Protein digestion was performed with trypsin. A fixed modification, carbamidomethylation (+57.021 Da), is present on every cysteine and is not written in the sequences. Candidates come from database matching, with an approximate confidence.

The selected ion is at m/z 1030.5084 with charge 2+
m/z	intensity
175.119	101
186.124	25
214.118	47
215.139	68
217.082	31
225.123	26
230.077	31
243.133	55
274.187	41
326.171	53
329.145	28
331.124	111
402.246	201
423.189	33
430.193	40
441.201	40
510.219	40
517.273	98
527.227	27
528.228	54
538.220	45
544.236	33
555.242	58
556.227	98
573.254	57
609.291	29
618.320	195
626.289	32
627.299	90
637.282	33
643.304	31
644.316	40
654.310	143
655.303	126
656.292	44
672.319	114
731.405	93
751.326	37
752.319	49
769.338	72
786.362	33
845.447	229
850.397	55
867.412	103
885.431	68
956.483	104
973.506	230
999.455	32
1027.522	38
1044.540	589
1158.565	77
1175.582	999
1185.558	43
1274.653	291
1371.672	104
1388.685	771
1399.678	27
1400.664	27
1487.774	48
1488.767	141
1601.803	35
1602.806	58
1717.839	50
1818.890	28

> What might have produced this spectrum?
ELTDNVNVMAQNLTDQVR
Conf.: 0.99
Next best: none found

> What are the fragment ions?
y1	175.12
internal NV-CO	186.12
internal NV	214.12
a2	215.14
internal TD	217.08
b2-H2O	225.12
internal DN	230.08
b2	243.13
y2	274.19
b3-H2O	326.17
internal DNV	329.15
internal TDN	331.12
y3	402.25
internal TDNV	430.19
b4-H2O	441.20
y4	517.27
b5-H2O	555.24
b5-NH3	556.23
b5	573.25
y5	618.32
b6-H2O	654.31
b6	672.32
y6	731.41
b7-NH3	769.34
b7	786.36
y7	845.45
b8	885.43
y8-NH3	956.48
y8	973.51
y9-NH3	1027.52
y9	1044.54
y10-NH3	1158.57
y10	1175.58
y11	1274.65
y12-NH3	1371.67
y12	1388.69
y13	1487.77
y14	1601.80
y14 13C	1602.81

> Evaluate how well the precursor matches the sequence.
Theoretical m/z = 1030.5075, thus error = +0.9 ppm.

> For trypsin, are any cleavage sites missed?
Missed sites: 0.

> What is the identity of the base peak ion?
The signal at m/z 1175.582 corresponds to y10, namely the last 10 residues (MAQNLTDQVR), charge 1+.